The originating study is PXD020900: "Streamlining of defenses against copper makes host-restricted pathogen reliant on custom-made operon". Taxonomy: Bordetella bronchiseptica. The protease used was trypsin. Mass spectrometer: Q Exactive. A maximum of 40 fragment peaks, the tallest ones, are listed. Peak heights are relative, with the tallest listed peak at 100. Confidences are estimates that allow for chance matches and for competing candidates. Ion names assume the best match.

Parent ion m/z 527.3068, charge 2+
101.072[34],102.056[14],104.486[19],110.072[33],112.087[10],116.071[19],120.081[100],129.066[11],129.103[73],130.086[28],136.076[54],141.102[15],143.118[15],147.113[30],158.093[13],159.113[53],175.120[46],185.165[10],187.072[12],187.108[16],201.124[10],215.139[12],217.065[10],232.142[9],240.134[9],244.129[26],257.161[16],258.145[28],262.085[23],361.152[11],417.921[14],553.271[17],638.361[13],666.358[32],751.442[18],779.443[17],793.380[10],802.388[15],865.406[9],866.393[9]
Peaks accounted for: 147.113 y1; 553.271 b5; 666.358 b6; 779.443 b7; 129.103 y1-H2O; 130.086 y1-NH3; 257.161 y2-H2O; 258.145 y2-NH3; 638.361 a6; 751.442 a7; 101.072 Imm-Q; 102.056 Imm-E; 112.087 Imm-R-NH3
Rank 1: (pyro)-QRVEGLIQK (confidence 0.99)
Modified residues: cyclisation to pyroglutamate on the N-terminus; Elemental formula: C46H80N14O14; Theoretical neutral mass: 1052.5978 Da; Error: +1.1 ppm; Intensity explained: 36%; Backbone bonds with an ion: 4 of 8; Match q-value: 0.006; Protein match: methylmalonate-semialdehyde dehydrogenase (CoA acylating) (mmsA_3, A0ABR4RIR1); Location: 332-340; Precursor neutral mass: 1052.599 Da; Order not shown by the fragments: Q1-G5